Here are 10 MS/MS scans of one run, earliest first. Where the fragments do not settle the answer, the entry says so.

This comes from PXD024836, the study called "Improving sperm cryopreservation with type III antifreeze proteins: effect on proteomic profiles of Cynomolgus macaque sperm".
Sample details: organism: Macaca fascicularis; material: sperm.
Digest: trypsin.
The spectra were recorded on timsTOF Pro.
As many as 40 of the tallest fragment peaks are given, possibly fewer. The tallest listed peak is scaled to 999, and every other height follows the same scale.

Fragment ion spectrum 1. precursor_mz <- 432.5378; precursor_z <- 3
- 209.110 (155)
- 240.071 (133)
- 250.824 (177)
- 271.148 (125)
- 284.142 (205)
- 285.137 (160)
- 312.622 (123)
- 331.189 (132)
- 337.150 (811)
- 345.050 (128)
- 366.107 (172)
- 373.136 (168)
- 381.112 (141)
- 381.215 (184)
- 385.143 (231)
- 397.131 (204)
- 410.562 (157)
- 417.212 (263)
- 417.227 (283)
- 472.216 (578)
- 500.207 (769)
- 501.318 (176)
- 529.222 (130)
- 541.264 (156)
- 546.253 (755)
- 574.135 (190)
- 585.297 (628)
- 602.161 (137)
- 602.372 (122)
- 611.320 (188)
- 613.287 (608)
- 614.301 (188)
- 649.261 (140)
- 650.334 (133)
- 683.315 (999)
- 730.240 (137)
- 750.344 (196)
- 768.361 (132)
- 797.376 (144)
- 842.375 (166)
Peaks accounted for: [(417.212, "y3"), (209.110, "y3++"), (546.253, "y4"), (683.315, "y5"), (337.150, "b3"), (500.207, "b4"), (613.287, "b5"), (750.344, "b6"), (271.148, "y2-H2O"), (529.222, "y4-NH3"), (585.297, "a5")]
Proposed sequence: QPE(-h2o)YIHEQNR - 0.75; or something unlisted - 0.25

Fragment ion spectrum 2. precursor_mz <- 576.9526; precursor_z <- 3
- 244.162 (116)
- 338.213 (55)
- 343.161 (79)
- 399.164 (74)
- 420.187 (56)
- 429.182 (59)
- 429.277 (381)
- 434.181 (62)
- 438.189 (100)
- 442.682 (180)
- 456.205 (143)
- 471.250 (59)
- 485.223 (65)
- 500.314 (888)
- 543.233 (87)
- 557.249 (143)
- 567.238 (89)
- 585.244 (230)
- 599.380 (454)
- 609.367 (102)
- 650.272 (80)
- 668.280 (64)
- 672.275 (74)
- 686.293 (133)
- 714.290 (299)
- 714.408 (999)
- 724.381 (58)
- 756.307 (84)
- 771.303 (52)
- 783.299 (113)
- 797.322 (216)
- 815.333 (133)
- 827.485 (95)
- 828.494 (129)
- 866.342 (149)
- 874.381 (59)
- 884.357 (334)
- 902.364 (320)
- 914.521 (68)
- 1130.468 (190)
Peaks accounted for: [(244.162, "y2"), (429.277, "y4"), (500.314, "y5"), (599.380, "y6"), (714.408, "y7"), (827.485, "y8"), (914.521, "y9"), (456.205, "b4"), (585.244, "b5"), (714.290, "b6"), (815.333, "b7"), (902.364, "b8"), (1130.468, "b10"), (438.189, "b4-H2O"), (567.238, "b5-H2O"), (797.322, "b7-H2O"), (399.164, "b7-H2O++"), (884.357, "b8-H2O"), (442.682, "b8-H2O++"), (557.249, "a5"), (686.293, "a6")]
Proposed sequence: (pyro)-ESKEEETSIDVAGKPK - 0.70; or something unlisted - 0.30

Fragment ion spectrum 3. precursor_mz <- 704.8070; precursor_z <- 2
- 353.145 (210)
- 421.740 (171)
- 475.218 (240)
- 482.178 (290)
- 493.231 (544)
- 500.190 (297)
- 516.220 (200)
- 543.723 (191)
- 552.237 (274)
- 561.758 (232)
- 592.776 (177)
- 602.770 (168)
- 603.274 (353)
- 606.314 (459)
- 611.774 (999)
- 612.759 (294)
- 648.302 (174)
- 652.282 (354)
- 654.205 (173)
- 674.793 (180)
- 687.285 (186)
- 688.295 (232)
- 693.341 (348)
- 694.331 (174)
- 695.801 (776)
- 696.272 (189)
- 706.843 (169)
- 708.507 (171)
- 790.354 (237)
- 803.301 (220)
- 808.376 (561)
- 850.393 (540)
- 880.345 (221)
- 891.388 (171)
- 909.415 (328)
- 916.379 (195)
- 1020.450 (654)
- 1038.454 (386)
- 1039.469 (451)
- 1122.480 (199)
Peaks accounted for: [(493.231, "y5"), (606.314, "y6"), (693.341, "y7"), (808.376, "y8"), (909.415, "y9"), (1038.454, "y10"), (611.774, "y12++"), (500.190, "b5"), (803.301, "b8"), (916.379, "b9"), (475.218, "y5-H2O"), (790.354, "y8-H2O"), (1020.450, "y10-H2O"), (1122.480, "y11-NH3"), (602.770, "y12-H2O++"), (353.145, "b4-H2O"), (482.178, "b5-H2O"), (695.801, "prec-H2O++")]
Proposed sequence: DAT(-h2o)TETDSLGSSSR - 0.20; or DATT(-h2o)ETDSLGSSSR - 0.10; or D(-h2o)ATTETDSLGSSSR - 0.05; or something unlisted - 0.65
These differ only in where the modification sits.

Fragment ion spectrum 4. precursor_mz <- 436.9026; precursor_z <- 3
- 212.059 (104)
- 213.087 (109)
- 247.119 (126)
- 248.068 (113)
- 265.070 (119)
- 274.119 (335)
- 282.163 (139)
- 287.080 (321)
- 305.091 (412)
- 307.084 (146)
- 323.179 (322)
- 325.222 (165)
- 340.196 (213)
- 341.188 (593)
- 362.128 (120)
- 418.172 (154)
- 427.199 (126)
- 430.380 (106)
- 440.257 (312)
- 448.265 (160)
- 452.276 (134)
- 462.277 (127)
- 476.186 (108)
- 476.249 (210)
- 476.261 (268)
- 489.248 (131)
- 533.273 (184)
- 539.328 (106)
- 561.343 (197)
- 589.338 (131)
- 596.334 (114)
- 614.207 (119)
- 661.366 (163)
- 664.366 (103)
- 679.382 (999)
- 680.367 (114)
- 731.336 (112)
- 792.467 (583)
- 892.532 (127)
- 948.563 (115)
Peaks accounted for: [(341.188, "y3"), (440.257, "y4"), (539.328, "y5"), (679.382, "y7"), (340.196, "y7++"), (792.467, "y8"), (948.563, "y10"), (274.119, "b2"), (418.172, "b4"), (323.179, "y3-H2O"), (661.366, "y7-H2O"), (248.068, "int(C(cam)S)"), (287.080, "int(C(cam)SG-H2O)"), (305.091, "int(C(cam)SG)")]
Proposed sequence: LC(cam)SGVLGT(-h2o)VVHGK - 0.90
Chemical formula: C57H97N17O16S
Mass error: -12.2 ppm

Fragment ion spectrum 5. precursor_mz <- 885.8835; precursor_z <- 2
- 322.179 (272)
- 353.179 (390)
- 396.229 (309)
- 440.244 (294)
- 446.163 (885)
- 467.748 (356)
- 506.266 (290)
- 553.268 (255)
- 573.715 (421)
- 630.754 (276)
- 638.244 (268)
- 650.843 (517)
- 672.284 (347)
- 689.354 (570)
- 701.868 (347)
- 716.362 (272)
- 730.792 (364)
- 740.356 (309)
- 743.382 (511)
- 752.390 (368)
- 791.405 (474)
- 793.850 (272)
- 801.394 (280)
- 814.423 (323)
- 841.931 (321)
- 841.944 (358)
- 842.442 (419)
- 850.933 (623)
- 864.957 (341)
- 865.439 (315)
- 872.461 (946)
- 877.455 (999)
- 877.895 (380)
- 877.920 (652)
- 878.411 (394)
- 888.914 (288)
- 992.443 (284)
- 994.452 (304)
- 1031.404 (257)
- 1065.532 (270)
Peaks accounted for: [(740.356, "y6"), (992.443, "y8"), (553.268, "y9++"), (793.850, "y13++"), (446.163, "b4"), (1031.404, "b9"), (573.715, "b10++")]
Proposed sequence: PSC(cam)TGYIDHDISMFK - 0.65; or something unlisted - 0.35

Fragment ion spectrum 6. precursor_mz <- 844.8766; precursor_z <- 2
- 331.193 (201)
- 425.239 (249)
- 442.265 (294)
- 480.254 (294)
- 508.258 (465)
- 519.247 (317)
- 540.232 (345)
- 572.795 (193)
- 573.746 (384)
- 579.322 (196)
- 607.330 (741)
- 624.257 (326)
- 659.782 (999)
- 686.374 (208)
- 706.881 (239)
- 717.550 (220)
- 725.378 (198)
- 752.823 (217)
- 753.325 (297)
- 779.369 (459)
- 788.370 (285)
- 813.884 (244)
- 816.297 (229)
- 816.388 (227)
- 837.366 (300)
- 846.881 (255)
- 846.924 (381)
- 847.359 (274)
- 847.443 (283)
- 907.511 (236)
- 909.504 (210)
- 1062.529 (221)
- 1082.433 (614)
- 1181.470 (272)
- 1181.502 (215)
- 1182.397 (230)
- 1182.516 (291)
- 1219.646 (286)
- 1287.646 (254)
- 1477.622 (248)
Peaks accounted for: [(519.247, "y4"), (1082.433, "y9"), (1181.502, "y10"), (659.782, "y11++"), (752.823, "y12++"), (508.258, "b4"), (607.330, "b5"), (779.369, "b7"), (753.325, "y12++ isotope")]
Proposed sequence: LAWHVGDFEDTDQR - 0.90
Chemical formula: C74H105N21O25
Mass error: -12.1 ppm
Cleavage: one end was not made by the enzyme

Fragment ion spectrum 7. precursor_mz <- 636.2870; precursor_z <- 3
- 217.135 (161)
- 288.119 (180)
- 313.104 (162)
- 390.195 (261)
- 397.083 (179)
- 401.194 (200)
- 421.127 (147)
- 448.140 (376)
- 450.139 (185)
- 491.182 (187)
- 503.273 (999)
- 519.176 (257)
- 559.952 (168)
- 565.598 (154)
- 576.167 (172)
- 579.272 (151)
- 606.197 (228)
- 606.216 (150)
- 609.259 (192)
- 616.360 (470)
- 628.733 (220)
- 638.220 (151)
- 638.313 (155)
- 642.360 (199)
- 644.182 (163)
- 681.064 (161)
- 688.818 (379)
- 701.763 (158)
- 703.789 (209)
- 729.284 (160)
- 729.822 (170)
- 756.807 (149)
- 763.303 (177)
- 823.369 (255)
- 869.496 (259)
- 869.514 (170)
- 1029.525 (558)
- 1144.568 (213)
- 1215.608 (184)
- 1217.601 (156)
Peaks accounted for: [(390.195, "y3"), (503.273, "y4"), (616.360, "y5"), (869.514, "y8"), (1029.525, "y9"), (1144.568, "y10"), (1215.608, "y11"), (763.303, "b7"), (729.822, "y13-H2O++"), (823.369, "y15-NH3++"), (217.135, "a2"), (288.119, "int(GET)")]
Proposed sequence: MLGETC(cam)ADC(cam)GT(-h2o)ILLQDK - 0.40; or something unlisted - 0.60

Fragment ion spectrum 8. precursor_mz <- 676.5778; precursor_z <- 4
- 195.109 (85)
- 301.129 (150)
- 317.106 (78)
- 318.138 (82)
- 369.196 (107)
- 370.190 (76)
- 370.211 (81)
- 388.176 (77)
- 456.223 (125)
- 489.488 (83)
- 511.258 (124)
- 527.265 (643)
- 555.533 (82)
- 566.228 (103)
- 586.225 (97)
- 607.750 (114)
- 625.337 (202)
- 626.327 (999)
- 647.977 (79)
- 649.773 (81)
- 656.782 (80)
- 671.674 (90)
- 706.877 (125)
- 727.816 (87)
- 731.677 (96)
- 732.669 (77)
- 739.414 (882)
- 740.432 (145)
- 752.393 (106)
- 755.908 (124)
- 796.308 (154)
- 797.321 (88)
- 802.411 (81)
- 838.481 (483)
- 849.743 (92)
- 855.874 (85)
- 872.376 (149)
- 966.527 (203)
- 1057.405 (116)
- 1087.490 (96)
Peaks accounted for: [(369.196, "y3"), (456.223, "y4"), (527.265, "y5"), (626.327, "y6"), (739.414, "y7"), (370.211, "y7++"), (838.481, "y8"), (966.527, "y9"), (625.337, "y11++"), (727.816, "b12++"), (1087.490, "y18-NH3++"), (301.129, "int(GGW)"), (511.258, "int(PWQV)")]
Proposed sequence: IVGGWEC(cam)EK(carb)HSQPWQVLVASHGR - 0.30; or (carb)-IVGGWEC(cam)EKHSQPWQVLVASHGR - 0.05; or something unlisted - 0.65
These differ only in where the modification sits.

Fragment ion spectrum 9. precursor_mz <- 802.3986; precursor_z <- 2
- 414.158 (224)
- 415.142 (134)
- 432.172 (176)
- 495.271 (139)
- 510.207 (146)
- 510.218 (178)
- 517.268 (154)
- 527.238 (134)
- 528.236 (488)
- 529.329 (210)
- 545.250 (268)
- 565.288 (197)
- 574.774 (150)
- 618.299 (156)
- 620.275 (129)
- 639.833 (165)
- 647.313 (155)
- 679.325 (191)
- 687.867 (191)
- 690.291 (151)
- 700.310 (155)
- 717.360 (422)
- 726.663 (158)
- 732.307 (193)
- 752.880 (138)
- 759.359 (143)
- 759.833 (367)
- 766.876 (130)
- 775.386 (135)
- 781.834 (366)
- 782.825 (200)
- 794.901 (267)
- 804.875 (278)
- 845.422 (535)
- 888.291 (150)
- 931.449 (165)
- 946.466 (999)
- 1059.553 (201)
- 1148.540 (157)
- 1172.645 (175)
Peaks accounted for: [(618.299, "y5"), (717.360, "y6"), (845.422, "y7"), (946.466, "y8"), (1059.553, "y9"), (1172.645, "y10"), (687.867, "y12++"), (432.172, "b4"), (545.250, "b5"), (414.158, "b4-H2O"), (415.142, "b4-NH3"), (527.238, "b5-H2O"), (528.236, "b5-NH3")]
Proposed sequence: DNTTLLTQVQT(-h2o)TMR - 0.45; or DNTTLLTQVQTT(-h2o)MR - 0.45; or something unlisted - 0.10
These differ only in where the modification sits.

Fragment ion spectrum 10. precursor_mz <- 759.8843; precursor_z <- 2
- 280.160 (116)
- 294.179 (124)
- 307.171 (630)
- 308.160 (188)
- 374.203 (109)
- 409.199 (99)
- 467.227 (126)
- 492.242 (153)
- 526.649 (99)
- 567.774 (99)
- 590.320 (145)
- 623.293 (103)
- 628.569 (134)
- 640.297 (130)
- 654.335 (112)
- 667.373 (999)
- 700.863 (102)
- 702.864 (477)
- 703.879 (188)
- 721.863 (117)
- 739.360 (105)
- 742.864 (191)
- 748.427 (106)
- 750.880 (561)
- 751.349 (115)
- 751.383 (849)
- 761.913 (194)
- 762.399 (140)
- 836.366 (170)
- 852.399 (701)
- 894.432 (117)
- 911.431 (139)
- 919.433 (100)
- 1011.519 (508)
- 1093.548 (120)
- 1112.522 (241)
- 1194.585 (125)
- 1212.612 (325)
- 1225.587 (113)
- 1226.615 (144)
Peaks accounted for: [(294.179, "y2"), (667.373, "y5"), (911.431, "y7"), (1093.548, "y9"), (1194.585, "y10"), (654.335, "y11++"), (702.864, "y12++"), (852.399, "b8"), (1112.522, "b10"), (1225.587, "b11"), (894.432, "y7-NH3"), (307.171, "b3-H2O"), (308.160, "b3-NH3"), (409.199, "b4-NH3"), (492.242, "b5-NH3"), (590.320, "b6-H2O"), (750.880, "prec-H2O++"), (751.383, "prec-NH3++"), (374.203, "int(PYL)")]
Proposed sequence: NPLTT(-h2o)VEDPYLFK - 0.85; or something unlisted - 0.15
Chemical formula: C72H107N15O21
Mass error: -14.8 ppm